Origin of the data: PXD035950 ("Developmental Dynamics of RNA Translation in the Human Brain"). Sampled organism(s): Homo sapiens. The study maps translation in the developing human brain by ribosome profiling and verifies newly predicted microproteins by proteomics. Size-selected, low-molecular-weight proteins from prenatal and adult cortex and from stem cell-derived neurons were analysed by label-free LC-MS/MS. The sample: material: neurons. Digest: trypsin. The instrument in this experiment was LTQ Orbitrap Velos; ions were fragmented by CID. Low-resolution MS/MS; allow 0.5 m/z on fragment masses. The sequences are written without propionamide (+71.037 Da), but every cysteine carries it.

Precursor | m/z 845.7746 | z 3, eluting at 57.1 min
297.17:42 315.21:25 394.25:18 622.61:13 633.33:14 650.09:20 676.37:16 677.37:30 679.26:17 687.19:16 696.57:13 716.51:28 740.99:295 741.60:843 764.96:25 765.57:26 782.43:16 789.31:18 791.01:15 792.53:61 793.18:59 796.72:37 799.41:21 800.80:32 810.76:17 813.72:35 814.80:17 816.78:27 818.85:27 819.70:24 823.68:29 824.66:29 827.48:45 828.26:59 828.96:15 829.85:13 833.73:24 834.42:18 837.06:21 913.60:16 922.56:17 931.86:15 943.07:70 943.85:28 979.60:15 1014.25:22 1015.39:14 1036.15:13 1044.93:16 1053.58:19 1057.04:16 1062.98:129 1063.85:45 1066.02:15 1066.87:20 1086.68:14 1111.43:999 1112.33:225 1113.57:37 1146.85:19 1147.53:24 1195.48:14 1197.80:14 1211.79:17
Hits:
#1 AATAPPAAPAGEGGPPAPPPNLTSNRR (uncertain)
Observed mass: 2534.302 Da
Identified fragments:
ion	m/z
b4-H2O	297.17
b4	315.21
b18²⁺	741.60
y21²⁺	1014.25
y22²⁺	1062.98
y23²⁺	1111.43